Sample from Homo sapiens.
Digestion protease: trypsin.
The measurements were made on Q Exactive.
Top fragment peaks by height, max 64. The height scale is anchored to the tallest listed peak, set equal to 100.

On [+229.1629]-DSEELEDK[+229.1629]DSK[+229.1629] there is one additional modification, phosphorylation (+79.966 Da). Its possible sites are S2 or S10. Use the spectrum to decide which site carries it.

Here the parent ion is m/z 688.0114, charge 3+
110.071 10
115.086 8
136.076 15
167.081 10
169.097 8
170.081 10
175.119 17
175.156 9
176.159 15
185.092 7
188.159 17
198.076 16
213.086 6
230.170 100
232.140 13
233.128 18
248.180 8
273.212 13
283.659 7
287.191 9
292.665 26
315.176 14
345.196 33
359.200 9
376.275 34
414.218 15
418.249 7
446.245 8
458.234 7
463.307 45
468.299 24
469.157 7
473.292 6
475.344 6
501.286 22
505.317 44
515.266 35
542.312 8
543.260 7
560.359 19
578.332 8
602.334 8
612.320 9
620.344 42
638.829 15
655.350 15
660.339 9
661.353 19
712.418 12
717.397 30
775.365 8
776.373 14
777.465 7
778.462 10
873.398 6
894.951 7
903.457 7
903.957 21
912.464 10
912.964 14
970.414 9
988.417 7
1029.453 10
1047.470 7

Localization to S2 is in line with y2 at 463.307, y4(2+) at 468.299 and y3 at 578.332; localization to S10 is not. The site is S2, that is, [+229.1629]-DS[+79.9663]EELEDK[+229.1629]DSK[+229.1629].

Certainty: almost certain
Fragment assignments:
  230.170 intact tag
  345.196 b1
  376.275 y1
  414.218 b2-98
  463.307 y2
  468.299 y4(2+)
  543.260 b3-98
  578.332 y3
  655.350 precursor-98(3+)
  1029.453 b7-98